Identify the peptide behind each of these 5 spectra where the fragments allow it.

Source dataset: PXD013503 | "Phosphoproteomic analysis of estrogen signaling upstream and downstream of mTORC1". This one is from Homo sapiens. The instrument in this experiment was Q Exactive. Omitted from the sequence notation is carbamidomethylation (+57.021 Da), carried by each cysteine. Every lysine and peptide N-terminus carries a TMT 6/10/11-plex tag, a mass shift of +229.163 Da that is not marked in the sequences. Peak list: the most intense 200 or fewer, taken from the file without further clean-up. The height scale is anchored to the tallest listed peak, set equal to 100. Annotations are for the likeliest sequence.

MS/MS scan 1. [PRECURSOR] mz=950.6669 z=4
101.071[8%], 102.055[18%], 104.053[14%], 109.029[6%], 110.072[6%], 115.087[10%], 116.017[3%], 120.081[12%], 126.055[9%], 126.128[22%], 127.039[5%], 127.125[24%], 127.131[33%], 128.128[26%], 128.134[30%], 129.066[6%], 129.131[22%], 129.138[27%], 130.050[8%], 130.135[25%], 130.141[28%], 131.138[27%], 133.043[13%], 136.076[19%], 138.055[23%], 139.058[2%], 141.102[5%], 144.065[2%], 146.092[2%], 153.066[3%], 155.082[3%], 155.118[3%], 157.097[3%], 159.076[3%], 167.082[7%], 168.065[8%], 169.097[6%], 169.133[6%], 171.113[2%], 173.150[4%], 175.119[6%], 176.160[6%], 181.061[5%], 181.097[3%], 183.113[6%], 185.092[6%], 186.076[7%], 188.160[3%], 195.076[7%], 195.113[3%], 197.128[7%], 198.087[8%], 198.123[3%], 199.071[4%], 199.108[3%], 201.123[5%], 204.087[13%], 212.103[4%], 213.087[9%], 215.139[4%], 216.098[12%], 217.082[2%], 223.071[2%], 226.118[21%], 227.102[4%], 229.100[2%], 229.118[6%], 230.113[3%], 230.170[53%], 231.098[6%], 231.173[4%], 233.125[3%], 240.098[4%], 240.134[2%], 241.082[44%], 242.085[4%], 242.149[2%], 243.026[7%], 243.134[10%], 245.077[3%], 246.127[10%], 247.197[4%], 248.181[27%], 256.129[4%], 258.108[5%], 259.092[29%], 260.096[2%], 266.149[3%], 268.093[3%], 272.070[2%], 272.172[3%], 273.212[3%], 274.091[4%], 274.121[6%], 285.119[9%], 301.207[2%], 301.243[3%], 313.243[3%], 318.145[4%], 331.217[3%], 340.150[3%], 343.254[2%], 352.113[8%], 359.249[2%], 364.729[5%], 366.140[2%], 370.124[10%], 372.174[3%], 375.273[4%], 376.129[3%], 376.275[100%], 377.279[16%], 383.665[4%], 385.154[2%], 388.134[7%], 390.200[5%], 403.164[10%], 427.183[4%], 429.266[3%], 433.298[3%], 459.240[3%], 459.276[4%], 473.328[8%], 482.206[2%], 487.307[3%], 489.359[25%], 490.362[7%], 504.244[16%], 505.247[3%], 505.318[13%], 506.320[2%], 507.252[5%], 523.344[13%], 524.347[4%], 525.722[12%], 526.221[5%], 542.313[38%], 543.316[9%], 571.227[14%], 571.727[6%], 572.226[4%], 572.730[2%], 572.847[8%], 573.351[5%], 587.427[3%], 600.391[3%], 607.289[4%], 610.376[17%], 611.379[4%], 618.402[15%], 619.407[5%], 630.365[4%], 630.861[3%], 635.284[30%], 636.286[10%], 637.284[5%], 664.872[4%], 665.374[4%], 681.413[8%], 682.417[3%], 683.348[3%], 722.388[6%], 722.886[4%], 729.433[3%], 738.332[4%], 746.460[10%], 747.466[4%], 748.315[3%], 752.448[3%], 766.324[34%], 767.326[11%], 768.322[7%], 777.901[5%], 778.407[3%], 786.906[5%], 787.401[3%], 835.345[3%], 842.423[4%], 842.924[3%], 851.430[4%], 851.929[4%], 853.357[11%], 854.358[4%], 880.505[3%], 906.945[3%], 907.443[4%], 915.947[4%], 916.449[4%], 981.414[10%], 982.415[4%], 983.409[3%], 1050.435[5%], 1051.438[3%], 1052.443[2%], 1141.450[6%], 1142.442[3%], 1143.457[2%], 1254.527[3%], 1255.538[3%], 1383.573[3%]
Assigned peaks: 101.071 imm. Q, 102.055 imm. E, 104.053 imm. M, 126.128 reporter ion, 127.125 reporter ion, 127.131 reporter ion, 128.128 reporter ion, 128.134 reporter ion, 129.131 reporter ion, 129.138 reporter ion, 130.135 reporter ion, 130.141 reporter ion, 131.138 reporter ion, 133.043 imm. C(cam), 230.170 whole tag, 231.173 whole tag isotope, 359.249 y1-NH3, 364.729 y4-H2O 2+, 370.124 internal EEE-H2O, 372.174 internal LEE, 376.129 internal SQC, 376.275 y1, 377.279 y1 isotope, 385.154 internal CLE-H2O, 388.134 internal EEE, 390.200 b1, 403.164 internal CLE, 489.359 y2, 490.362 y2 isotope, 504.244 b2, 505.247 b2 isotope, 572.847 y7 2+, 573.351 y7 2+ isotope, 600.391 y3-H2O, 607.289 a3, 618.402 y3, 619.407 y3 isotope, 630.365 y8 2+, 630.861 y8 2+ isotope, 635.284 b3, 636.286 b3 isotope, 637.284 b3 2nd isotope, 664.872 y9-H3PO4 2+, 665.374 y9-H3PO4 2+ isotope, 722.388 y10-H3PO4 2+, 722.886 y10-H3PO4 2+ isotope, 729.433 y4-NH3, 738.332 a4, 746.460 y4, 747.466 y4 isotope, 748.315 b4-H2O, 766.324 b4, 767.326 b4 isotope, 768.322 b4 2nd isotope, 786.906 y11-H3PO4 2+, 787.401 y11-H3PO4 2+ isotope, 835.345 b5-H2O, 851.430 y12-H3PO4 2+, 851.929 y12-H3PO4 2+ isotope, 853.357 b5, 854.358 b5 isotope, 915.947 y13-H3PO4 2+, 916.449 y13-H3PO4 2+ isotope, 981.414 b6, 982.415 b6 isotope, 983.409 b6 2nd isotope, 1141.450 b7, 1142.442 b7 isotope, 1143.457 b7 2nd isotope, 1254.527 b8, 1255.538 b8 isotope, 1383.573 b9
Peptide: CNMMSQCLEEEEVEEEDS(+79.97)DREIQELK via the M+2 peak [99%]
Measured neutral mass: 3798.638 Da (M+2 peak)

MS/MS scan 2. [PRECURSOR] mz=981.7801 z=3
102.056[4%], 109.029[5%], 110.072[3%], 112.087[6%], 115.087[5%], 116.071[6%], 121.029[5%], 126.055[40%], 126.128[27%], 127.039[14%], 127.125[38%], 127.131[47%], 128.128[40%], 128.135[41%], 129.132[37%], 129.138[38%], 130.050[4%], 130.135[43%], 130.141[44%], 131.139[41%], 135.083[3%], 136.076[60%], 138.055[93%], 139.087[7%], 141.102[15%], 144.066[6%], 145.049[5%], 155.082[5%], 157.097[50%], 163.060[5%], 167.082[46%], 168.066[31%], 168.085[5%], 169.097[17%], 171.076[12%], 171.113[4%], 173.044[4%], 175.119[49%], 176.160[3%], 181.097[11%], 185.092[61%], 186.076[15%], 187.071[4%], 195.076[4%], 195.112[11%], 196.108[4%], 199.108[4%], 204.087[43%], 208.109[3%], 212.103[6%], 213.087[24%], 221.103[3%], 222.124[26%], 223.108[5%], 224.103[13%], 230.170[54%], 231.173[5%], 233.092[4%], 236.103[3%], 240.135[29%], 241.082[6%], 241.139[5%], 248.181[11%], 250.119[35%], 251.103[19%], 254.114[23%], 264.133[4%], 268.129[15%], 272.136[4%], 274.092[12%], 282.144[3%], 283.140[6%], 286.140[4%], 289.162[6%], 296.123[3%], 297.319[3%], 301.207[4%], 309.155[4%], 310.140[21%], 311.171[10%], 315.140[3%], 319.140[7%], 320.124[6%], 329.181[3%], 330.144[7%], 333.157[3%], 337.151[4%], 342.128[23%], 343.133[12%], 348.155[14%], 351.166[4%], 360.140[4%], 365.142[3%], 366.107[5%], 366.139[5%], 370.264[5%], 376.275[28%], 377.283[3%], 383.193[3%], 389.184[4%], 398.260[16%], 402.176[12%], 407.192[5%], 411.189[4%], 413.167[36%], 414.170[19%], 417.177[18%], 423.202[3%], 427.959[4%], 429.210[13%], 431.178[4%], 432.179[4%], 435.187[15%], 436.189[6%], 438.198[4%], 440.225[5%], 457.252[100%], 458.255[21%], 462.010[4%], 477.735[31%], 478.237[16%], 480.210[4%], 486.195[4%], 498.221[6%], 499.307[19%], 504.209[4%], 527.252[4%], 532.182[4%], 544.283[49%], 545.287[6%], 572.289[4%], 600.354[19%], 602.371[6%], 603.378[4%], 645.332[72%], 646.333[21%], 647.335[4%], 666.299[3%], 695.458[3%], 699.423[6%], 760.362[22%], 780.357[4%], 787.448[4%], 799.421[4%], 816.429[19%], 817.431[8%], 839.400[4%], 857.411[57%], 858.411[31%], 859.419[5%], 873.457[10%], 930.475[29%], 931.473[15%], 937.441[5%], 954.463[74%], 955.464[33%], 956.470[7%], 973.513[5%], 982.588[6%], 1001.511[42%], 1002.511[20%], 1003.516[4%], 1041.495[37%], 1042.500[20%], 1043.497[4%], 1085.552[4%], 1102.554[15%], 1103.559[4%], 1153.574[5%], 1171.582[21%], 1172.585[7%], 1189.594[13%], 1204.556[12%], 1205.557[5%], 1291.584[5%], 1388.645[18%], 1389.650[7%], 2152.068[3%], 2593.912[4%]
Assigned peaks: no assignments
Peptide: none found
Measured neutral mass: 2942.318 Da

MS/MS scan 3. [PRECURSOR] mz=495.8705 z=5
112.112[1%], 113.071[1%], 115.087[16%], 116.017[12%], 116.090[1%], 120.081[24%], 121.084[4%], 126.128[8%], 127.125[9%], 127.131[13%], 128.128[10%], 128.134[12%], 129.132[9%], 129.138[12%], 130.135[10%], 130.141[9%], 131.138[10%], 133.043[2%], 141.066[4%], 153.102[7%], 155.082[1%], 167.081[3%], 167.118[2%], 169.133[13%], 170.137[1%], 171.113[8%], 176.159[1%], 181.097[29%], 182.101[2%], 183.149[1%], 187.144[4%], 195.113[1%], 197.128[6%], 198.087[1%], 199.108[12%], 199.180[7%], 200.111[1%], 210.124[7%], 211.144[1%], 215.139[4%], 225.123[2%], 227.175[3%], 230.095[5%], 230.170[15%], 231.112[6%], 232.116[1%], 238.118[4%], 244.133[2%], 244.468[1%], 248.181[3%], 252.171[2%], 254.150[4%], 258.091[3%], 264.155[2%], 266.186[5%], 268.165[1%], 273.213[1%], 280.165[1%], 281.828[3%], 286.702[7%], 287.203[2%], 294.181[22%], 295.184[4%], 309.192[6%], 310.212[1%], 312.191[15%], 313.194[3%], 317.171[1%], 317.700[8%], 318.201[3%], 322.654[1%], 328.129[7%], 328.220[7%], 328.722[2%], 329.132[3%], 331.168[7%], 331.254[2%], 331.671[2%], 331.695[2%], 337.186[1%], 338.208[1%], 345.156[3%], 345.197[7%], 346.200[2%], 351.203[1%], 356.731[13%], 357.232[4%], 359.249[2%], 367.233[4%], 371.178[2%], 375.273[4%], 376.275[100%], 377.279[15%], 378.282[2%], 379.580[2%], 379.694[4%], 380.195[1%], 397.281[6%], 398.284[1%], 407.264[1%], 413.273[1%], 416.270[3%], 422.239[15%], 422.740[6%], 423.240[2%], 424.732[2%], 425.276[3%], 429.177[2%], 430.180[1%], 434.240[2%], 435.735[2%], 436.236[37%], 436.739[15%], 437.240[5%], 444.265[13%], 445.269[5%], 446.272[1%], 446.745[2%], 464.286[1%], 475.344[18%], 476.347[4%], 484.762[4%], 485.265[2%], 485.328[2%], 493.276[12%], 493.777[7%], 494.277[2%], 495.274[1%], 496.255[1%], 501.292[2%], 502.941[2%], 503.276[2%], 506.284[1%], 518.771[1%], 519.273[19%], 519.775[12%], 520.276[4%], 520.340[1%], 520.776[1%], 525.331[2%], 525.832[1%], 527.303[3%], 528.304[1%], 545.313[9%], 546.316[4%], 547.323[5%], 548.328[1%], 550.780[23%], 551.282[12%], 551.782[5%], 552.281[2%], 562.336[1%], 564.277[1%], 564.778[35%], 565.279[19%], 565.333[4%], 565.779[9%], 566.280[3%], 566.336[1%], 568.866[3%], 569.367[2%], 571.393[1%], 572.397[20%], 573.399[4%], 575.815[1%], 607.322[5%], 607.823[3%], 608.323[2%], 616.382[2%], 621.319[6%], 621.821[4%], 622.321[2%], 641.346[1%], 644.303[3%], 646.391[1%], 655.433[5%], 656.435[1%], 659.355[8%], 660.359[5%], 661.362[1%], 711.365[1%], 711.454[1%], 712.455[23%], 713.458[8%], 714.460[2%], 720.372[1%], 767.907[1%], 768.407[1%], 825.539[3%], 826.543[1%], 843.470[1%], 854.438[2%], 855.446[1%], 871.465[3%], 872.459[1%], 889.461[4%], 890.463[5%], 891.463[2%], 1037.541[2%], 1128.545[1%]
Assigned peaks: 126.128 reporter ion, 127.125 reporter ion, 127.131 reporter ion, 128.128 reporter ion, 128.134 reporter ion, 129.132 reporter ion, 129.138 reporter ion, 130.135 reporter ion, 130.141 reporter ion, 131.138 reporter ion, 133.043 imm. C(cam), 169.133 internal PV-CO, 170.137 internal PV-CO isotope, 171.113 internal IG, 181.097 internal PT-H2O, 182.101 internal PT-H2O isotope, 183.149 internal PL-CO, 187.144 internal TL-CO, 197.128 internal PV, 199.108 internal PT, 199.180 internal LI-CO, 200.111 internal PT isotope, 211.144 internal PL, 215.139 internal TL, 227.175 internal LI, 230.095 internal CP-CO, 230.170 whole tag, 258.091 internal CP, 286.702 y3 2+, 287.203 y3 2+ isotope, 294.181 internal IPT-H2O, 295.184 internal IPT-H2O isotope, 312.191 internal IPT, 313.194 internal IPT isotope, 322.654 b3-NH3 2+, 328.220 y4-H3PO4 2+, 328.722 y4-H3PO4 2+ isotope, 331.168 b3 2+, 331.671 b3 2+ isotope, 345.197 b1, 346.200 b1 isotope, 356.731 y5-H3PO4 2+, 357.232 y5-H3PO4 2+ isotope, 359.249 y1-NH3, 371.178 b4-NH3 2+, 376.275 y1, 377.279 y1 isotope, 378.282 y1 2nd isotope, 379.694 b4 2+, 380.195 b4 2+ isotope, 413.273 y6-H3PO4 2+, 425.276 internal IPTL, 436.236 b5 2+, 436.739 b5 2+ isotope, 437.240 b5 2+ 2nd isotope, 475.344 y2, 476.347 y2 isotope, 484.762 b6 2+, 485.265 b6 2+ isotope, 520.340 y8-H3PO4 2+, 564.778 b7 2+, 565.279 b7 2+ isotope, 565.779 b7 2+ 2nd isotope, 566.280 b7 2+ 3rd isotope, 568.866 y9-H3PO4 2+, 569.367 y9-H3PO4 2+ isotope, 572.397 y3, 573.399 y3 isotope, 621.319 b8 2+, 621.821 b8 2+ isotope, 622.321 b8 2+ 2nd isotope, 644.303 b3-NH3, 655.433 y4-H3PO4, 656.435 y4-H3PO4 isotope, 711.365 b10-H2O 2+, 712.455 y5-H3PO4, 713.458 y5-H3PO4 isotope, 714.460 y5-H3PO4 2nd isotope, 720.372 b10 2+, 767.907 b11-H2O 2+, 768.407 b11-H2O 2+ isotope, 825.539 y6-H3PO4, 826.543 y6-H3PO4 isotope, 843.470 a5, 854.438 b5-NH3, 855.446 b5-NH3 isotope, 871.465 b5, 872.459 b5 isotope, 1128.545 b7
Peptide: DRCPLPCIPTLIGT(+79.97)PVK [99%]
Measured neutral mass: 2474.316 Da

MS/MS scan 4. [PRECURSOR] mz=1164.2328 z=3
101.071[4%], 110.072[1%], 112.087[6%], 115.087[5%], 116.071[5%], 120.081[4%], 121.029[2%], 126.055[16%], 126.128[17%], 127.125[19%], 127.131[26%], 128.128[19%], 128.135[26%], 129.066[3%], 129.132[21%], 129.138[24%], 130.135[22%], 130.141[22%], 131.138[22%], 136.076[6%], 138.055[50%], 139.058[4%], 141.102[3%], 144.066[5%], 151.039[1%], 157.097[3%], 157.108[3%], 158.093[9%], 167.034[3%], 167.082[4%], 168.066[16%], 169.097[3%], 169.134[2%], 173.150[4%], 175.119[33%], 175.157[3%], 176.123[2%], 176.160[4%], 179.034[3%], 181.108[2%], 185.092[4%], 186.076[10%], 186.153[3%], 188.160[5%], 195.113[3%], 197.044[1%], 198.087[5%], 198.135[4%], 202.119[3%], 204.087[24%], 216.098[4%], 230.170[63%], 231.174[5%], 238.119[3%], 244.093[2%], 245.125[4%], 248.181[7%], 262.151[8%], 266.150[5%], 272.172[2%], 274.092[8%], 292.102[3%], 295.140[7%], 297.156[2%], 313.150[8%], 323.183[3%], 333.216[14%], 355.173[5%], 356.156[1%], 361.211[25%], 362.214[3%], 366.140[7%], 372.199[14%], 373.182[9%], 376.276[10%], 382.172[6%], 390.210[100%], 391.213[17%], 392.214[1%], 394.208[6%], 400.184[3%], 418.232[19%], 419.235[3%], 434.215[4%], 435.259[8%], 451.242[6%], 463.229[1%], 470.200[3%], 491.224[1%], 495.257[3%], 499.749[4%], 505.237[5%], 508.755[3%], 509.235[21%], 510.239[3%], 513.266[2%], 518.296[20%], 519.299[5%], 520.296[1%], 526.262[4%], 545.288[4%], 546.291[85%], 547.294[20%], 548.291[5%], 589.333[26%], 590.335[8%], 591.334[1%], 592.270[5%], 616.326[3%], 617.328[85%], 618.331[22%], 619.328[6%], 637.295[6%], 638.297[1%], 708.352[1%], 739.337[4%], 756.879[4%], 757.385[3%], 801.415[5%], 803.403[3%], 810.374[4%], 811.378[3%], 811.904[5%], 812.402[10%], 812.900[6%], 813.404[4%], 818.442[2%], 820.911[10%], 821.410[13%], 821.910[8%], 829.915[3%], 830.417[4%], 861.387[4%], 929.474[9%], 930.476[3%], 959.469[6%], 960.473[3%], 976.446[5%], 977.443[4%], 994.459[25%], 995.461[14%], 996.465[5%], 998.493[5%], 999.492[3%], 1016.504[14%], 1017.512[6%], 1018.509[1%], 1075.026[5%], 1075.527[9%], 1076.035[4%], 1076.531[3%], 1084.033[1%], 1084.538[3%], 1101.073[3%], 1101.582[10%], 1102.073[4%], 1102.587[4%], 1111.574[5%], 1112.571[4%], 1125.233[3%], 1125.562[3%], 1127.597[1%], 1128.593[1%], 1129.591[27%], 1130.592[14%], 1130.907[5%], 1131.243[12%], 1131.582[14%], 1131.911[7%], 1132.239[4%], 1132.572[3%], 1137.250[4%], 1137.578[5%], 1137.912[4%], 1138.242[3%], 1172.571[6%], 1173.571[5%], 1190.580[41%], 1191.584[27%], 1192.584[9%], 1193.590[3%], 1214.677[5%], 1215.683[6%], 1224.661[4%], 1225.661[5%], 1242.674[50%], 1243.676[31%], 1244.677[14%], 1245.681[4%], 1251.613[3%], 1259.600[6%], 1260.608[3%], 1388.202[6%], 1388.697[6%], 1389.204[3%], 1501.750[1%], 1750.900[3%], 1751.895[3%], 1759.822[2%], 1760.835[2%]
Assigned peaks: no assignments
Peptide: no peptide assigned
Measured neutral mass: 3489.677 Da

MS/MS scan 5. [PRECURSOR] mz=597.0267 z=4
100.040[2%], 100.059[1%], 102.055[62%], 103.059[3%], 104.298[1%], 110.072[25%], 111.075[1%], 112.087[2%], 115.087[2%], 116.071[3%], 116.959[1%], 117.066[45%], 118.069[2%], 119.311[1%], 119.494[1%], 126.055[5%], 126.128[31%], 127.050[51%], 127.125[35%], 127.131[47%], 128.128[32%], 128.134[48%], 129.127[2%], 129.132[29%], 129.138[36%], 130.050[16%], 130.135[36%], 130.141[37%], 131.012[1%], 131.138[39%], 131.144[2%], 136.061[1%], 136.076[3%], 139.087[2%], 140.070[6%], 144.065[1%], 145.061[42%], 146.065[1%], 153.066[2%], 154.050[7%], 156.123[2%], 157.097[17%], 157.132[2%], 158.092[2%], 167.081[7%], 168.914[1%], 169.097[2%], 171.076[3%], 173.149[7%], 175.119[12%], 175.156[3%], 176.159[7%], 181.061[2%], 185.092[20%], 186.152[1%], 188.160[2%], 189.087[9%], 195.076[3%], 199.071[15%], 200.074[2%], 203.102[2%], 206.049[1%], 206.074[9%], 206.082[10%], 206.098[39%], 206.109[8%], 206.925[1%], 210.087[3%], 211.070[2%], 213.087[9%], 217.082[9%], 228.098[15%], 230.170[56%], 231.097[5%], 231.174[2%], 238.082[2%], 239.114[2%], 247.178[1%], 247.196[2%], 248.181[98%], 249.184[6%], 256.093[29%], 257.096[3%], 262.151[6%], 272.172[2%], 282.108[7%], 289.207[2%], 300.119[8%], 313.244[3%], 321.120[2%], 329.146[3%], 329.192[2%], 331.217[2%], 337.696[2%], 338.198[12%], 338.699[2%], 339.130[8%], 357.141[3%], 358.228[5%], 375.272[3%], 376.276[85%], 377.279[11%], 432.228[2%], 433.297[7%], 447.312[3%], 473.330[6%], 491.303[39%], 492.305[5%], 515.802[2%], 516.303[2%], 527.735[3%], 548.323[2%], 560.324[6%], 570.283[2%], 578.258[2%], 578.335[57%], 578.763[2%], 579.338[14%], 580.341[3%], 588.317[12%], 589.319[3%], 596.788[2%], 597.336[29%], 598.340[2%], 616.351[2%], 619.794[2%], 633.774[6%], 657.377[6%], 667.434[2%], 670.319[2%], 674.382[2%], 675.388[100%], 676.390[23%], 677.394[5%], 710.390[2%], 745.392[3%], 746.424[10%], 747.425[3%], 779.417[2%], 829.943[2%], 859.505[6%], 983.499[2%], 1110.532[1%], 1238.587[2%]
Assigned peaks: no assignments
Peptide: no peptide assigned
Measured neutral mass: 2384.078 Da